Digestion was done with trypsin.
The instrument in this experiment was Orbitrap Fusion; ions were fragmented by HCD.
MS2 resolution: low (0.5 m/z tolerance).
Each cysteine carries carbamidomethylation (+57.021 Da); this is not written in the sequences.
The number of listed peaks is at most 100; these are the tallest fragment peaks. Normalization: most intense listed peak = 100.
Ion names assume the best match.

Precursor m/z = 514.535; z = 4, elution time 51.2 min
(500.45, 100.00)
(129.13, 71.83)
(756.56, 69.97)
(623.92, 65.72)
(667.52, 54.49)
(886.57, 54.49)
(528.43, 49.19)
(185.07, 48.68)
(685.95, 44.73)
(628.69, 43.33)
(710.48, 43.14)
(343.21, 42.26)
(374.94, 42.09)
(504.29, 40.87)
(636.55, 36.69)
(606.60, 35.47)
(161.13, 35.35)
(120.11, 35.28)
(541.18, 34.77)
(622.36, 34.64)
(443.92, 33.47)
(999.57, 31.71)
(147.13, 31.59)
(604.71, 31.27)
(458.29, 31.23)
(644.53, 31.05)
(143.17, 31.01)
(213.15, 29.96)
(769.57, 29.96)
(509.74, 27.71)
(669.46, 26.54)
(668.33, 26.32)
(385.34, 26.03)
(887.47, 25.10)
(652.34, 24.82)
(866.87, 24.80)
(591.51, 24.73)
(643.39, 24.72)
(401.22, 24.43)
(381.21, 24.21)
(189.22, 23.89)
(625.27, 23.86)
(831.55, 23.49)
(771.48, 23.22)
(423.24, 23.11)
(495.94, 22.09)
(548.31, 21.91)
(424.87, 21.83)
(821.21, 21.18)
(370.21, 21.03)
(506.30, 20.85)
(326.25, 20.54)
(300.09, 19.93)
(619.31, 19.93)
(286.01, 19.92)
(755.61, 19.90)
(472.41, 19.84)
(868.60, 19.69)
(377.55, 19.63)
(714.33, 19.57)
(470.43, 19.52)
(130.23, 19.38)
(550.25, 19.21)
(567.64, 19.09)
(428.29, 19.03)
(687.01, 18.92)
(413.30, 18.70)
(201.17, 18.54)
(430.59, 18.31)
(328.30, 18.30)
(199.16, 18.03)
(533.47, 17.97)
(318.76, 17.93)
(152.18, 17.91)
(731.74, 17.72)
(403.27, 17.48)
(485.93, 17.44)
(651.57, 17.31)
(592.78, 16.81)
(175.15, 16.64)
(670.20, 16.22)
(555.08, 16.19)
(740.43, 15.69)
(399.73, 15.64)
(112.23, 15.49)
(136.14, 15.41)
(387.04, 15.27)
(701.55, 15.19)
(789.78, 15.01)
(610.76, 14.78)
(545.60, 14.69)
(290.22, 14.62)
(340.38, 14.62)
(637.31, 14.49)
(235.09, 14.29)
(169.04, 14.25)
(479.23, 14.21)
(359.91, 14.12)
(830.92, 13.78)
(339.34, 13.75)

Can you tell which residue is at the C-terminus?
The residue is lysine (K).

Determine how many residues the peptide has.
19 residues in total.

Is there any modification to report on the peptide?
The answer is no.

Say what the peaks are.
129.13 y1-18, 147.13 y1, 161.13 a2, 326.25 y3-17, 343.21 y3, 443.92 y8^2, 479.23 b9^2, 500.45 y9^2, 504.29 y14^3, 528.43 y5, 606.60 y11^2, 643.39 y6, 771.48 y7, 886.57 y8, 887.47 y8 isotope, 999.57 y9

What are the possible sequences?
TSDLKPAMLVLDQDGKPVK
P(correct): 0.99

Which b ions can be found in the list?
b9.

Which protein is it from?
DNA-directed RNA polymerase subunit beta' (rpoC, A9W8N9), residues 1074 to 1092.

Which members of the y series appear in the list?
y1, y3, y5, y6, y7, y8, y9, y11 and y14.